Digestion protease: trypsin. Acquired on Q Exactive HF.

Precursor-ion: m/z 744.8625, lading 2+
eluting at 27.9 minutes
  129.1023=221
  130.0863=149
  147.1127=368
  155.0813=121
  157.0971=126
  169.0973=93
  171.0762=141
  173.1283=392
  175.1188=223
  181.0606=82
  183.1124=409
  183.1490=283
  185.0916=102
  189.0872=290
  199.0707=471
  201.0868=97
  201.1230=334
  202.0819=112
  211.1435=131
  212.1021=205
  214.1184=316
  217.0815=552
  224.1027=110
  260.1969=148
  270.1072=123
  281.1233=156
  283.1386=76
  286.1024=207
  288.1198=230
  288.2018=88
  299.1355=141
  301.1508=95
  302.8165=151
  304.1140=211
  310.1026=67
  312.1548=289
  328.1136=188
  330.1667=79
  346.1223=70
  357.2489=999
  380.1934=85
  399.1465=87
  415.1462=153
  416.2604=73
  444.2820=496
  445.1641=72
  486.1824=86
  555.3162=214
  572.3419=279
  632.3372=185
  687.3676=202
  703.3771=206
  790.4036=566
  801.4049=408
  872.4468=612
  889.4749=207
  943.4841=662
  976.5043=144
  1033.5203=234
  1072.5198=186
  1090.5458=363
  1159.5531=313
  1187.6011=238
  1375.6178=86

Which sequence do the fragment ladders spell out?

Given a precursor m/z of 744.8625 and a charge of 2+, the neutral mass equals 1487.710 Da.

The y ions, taken from the C-terminus, build up from water plus a proton (19.018):
y1 147.1127: +128.0949 = K
y2 260.1969: +113.0842 = L/I
y3 357.2489: +97.0520 = P
y4 444.2820: +87.0331 = S
y5 572.3419: +128.0599 = Q
y6 687.3676: +115.0257 = D
y7 801.4049: +114.0373 = N
y8 872.4468: +71.0419 = A
y9 943.4841: +71.0373 = A
y10 1072.5198: +129.0357 = E
y11 1159.5531: +87.0333 = S
Step from the last y ion to MH+: 329.16 = an unresolved gap

b series, N-terminal end first, starting from the mass of a proton (1.007):
b2 201.1230: +200.1157 = a gap that may be L/I + S, or T + V (this step gives no order)
b3 330.1667: +129.0437 = E

So far the sequence reads [gap 200.1157]ESEAANDQSPLK, with masses in place of the unread parts. L stands for leucine or isoleucine, which have the same mass.

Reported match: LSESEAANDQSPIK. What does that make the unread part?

LS accounts for the 200.1157 gap (calc. 200.116).
Whole peptide: calculated 1487.710 Da, measured 1487.710.

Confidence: 0.99
Peak annotations:
  129.1023 y1-H2O
  130.0863 y1-NH3
  147.1127 y1
  157.0971 int. SP-CO
  173.1283 a2
  183.1124 b2-H2O
  183.1490 int. PI-CO
  185.0916 int. SP
  189.0872 int. SE-CO
  199.0707 int. SE-H2O
  201.0868 int. EA
  201.1230 b2
  211.1435 int. PI
  217.0815 int. SE
  260.1969 y2
  270.1072 int. SEA-H2O
  286.1024 int. SES-H2O
  288.1198 int. SEA
  304.1140 int. SES
  312.1548 b3-H2O
  328.1136 int. ESE-H2O
  330.1667 b3
  346.1223 int. ESE
  357.2489 y3
  444.2820 y4
  445.1641 int. NDQS
  555.3162 y5-NH3
  572.3419 y5
  687.3676 y6
  801.4049 y7
  872.4468 y8
  943.4841 y9
  1072.5198 y10
  1159.5531 y11
Probably mixed in: VNSPGGSVSASEQIR [z=2] - y1 175.1188, b2 214.1184, y2 288.2018, b3 301.1508, y3 416.2604, y5 632.3372, y6 703.3771, y7 790.4036, y8 889.4749, y9 976.5043, y10 1033.5203, y11 1090.5458, y12 1187.6011